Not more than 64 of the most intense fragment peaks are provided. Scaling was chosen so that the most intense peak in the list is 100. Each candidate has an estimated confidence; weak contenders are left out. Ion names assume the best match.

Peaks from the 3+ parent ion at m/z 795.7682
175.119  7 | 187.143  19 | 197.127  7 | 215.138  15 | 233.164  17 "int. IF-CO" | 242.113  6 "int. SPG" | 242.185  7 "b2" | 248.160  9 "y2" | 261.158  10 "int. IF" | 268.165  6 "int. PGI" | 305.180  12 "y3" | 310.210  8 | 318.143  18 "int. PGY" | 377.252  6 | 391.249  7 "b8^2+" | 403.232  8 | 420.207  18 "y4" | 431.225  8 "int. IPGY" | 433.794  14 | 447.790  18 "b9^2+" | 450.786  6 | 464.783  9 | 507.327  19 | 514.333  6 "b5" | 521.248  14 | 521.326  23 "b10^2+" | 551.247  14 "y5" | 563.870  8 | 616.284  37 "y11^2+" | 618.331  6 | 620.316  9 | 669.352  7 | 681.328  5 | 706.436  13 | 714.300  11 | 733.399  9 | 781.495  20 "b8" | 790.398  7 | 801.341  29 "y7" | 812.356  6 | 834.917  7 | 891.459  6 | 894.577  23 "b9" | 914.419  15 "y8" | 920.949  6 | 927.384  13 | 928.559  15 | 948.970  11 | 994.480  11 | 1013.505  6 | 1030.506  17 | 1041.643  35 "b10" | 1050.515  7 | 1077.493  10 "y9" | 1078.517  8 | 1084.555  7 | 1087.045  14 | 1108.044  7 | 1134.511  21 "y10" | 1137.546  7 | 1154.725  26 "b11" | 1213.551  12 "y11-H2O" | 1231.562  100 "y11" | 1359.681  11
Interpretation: LKGKSPGIIFIPGYLSYMN[Deamidated]GTK - 99%
Chemical formula: C112H177N25O30S
Theoretical neutral mass: 2384.2814 Da
Precursor mass error: +0.6 ppm
Bond coverage: 14 of 21
From protein: Palmitoyl-protein thioesterase ABHD10, mitochondrial (ABHD10, Q9NUJ1)
Position in protein: 71-92
Species: Homo sapiens

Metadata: Species in the dataset: Homo sapiens and Mus musculus. The digest was prepared with trypsin. Instrument: Q Exactive.